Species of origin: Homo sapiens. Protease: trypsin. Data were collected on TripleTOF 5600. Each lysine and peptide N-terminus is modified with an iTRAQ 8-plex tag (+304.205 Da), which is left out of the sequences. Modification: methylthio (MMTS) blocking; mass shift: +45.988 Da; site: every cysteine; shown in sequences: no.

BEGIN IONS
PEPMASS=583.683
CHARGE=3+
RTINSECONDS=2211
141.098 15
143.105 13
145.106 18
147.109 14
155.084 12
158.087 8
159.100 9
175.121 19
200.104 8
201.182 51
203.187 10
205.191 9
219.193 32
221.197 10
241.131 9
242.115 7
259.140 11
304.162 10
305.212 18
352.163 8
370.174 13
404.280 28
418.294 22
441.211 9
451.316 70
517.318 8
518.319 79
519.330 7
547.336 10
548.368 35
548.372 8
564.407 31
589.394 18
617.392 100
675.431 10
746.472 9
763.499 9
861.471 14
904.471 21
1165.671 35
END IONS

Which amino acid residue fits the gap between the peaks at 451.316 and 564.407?
Observed 113.091, residue mass 113.084, matched to leucine or isoleucine (L/I).

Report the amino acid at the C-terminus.
Lysine (K)

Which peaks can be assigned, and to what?
y1 +K: 451.316
y2 +L: 564.407
y4 +AQ: 763.499
b1 +V: 404.280
b2 +N: 518.319
b3 +V: 617.392
y3-NH3: 675.431
y4-NH3: 746.472
a3: 589.394
internal-QA: 200.104
internal-PGS: 242.115
internal-PGSQ: 370.174
internal-PGSQA: 441.211
tag ion: 305.212

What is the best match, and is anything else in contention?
{"VNVPGSQAQLK": "high, 90%"}

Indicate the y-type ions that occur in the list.
y1, y2 and y4.